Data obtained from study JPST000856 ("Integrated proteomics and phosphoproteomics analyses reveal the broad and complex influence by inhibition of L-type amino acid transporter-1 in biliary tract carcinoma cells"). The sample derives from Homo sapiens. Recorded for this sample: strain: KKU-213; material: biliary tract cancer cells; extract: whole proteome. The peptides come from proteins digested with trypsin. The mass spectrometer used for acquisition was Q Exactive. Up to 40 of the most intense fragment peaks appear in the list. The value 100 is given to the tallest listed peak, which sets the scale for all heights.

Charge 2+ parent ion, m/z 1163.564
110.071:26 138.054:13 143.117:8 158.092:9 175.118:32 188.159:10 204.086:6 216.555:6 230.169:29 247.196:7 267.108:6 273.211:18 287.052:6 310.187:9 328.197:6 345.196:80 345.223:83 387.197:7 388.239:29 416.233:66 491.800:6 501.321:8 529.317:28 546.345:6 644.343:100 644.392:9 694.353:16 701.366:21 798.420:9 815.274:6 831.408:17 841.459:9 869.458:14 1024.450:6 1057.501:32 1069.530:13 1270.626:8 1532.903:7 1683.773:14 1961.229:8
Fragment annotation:
y(1) +R: 175.12
y(3) +GL: 345.22
y(6) +SFD: 694.35
y(7) +H: 831.41
y(9) +PE: 1057.50
b(1) +[TMT6plex]-D: 345.20
b(2) +A: 416.23
b(3) +L: 529.32
b(4) +D: 644.34
b(5) +G: 701.37
b(6) +P: 798.42
b(7) +A: 869.46
b(9) +AE: 1069.53
y(1)-NH3: 158.09
y(3)-NH3: 328.20
a(2): 388.24
a(3): 501.32
a(7): 841.46
internal EH: 267.11
immonium H: 110.07
whole tag: 230.17
Putative IDs: {"[TMT6plex]-DALDGPAAEAEPEHSFDGLR": "firm"}
Mods: a TMT 6/10/11-plex tag on the N-terminus
Molecular formula: C97[13C]4H153N26[15N]O36
Explained intensity: 80%
From protein: Plectin (PLEC, Q15149)
Location: 2768-2787
Protein's organism: Homo sapiens
Measured neutral mass: 2325.113 Da
Order not fixed by the main ion series: A8-E9, A10-E11, P12-E13, S15-D17, G18-L19